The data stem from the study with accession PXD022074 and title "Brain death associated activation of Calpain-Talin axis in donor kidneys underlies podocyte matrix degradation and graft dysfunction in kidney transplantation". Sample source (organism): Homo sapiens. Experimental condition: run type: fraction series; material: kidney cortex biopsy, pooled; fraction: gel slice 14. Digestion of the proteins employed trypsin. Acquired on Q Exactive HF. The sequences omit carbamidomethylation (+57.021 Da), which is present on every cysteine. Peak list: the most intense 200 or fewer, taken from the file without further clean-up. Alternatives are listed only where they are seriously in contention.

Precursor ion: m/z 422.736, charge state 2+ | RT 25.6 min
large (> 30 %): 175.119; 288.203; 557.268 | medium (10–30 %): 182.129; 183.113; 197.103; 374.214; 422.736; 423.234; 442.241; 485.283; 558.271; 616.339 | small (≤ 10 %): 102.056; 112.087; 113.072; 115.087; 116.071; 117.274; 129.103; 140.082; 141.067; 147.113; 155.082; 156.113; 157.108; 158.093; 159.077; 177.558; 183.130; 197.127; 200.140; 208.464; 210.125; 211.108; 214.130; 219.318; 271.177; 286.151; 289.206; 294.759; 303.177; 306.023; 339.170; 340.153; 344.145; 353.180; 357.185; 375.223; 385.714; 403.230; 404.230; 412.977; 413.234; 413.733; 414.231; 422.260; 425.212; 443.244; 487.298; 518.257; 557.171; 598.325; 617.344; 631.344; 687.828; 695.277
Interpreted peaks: y(1) +R (175.119), y(2) +L (288.203), y(3) +D (403.230), y(4) +D (518.257), y(5) +I (631.344), b(2) +GR (214.130), b(4) +ID (442.241), b(5) +D (557.268), y(1)-H2O (157.108), y(1)-NH3 (158.093), y(2)-NH3 (271.177), y(6)-NH3++ (385.714), b(2)-NH3 (197.103), b(4)-NH3 (425.212), precursor++ (422.736), internal IDD (344.145), immonium R-NH3 (112.087), y(2) isotope (289.206), y(3) isotope (404.230), precursor++ isotope (423.234), b(4) isotope (443.244), b(5) isotope (558.271)
Call: GRIDDLR
Assignment confidence: secure
PTMs: none; Elemental formula: C34H61N13O12; Cleavages seen: 5 of 6; Precursor neutral mass: 843.457 Da